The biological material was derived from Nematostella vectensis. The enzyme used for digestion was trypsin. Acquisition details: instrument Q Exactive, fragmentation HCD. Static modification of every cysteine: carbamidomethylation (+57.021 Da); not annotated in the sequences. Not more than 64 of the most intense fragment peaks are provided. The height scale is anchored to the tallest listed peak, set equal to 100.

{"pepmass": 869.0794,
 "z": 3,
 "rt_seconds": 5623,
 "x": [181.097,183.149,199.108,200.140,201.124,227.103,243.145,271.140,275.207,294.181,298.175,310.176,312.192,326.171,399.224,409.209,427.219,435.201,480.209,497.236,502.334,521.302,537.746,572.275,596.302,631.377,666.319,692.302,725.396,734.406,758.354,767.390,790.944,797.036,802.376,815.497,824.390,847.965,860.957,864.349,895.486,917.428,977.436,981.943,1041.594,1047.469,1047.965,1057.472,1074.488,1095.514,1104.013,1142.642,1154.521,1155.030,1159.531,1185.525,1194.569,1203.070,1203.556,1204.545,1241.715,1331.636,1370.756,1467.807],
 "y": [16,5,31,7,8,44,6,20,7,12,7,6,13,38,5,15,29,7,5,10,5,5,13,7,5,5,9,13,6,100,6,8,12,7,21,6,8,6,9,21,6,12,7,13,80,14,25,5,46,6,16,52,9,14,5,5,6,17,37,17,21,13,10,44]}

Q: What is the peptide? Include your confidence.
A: SIPTLMEWNTTKEPLGDEQCQK
Chance of being right: 99%

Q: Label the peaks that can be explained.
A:
435.201 → y3
692.302 → y5
864.349 → y7
977.436 → y8
1074.488 → y9
537.746 → y9++
1331.636 → y11
666.319 → y11++
824.390 → y14++
917.428 → y15++
981.943 → y16++
1047.469 → y17++
1104.013 → y18++
1154.521 → y19++
1203.070 → y20++
802.376 → y20+++
201.124 → b2
298.175 → b3
399.224 → b4
480.209 → y8-H2O++
1057.472 → y9-NH3
1185.525 → y10-H2O
758.354 → y13-H2O++
1095.514 → y18-NH3++
1194.569 → y20-NH3++
294.181 → int. IPT-H2O
312.192 → int. IPT
572.275 → int. PTLME
1047.965 → y17++ isotope
1155.030 → y19++ isotope